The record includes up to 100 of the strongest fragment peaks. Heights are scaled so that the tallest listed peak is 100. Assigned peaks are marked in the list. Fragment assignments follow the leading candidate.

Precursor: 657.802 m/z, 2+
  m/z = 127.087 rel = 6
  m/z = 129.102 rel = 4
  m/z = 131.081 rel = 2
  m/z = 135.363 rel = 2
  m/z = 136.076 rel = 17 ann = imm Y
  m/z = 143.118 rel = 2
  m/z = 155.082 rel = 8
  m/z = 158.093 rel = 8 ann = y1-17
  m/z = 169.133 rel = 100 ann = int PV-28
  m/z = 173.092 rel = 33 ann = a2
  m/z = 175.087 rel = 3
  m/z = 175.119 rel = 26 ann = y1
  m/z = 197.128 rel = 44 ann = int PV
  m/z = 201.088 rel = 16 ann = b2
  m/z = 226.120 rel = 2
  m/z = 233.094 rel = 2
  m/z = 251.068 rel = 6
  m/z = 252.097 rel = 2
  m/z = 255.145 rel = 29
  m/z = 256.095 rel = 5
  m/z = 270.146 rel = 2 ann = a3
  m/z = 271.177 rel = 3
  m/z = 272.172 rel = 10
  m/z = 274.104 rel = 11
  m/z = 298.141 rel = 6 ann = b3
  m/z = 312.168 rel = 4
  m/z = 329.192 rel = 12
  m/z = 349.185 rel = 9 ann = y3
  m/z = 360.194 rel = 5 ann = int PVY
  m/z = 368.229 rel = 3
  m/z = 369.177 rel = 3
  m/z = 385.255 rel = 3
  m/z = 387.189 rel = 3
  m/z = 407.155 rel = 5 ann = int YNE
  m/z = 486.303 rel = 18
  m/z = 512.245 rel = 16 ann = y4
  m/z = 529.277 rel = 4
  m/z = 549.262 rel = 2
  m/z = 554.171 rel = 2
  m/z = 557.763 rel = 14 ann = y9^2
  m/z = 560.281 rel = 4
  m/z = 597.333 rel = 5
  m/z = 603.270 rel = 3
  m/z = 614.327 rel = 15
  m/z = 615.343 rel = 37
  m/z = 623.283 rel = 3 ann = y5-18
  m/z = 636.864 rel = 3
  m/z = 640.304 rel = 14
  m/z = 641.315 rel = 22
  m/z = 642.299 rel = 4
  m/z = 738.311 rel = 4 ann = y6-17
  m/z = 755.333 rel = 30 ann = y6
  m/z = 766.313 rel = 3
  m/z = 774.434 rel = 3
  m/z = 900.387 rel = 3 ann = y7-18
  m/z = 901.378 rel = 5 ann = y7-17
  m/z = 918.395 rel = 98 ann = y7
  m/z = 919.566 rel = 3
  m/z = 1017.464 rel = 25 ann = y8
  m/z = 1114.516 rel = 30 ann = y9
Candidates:
  AEPVYNEYSSR 0.99
PTMs: none
Bonds covered: 7 of 10
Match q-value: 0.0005
Taxon: Echinicola pacifica

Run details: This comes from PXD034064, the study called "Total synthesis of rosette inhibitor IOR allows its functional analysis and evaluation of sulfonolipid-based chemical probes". The enzyme used for digestion was trypsin.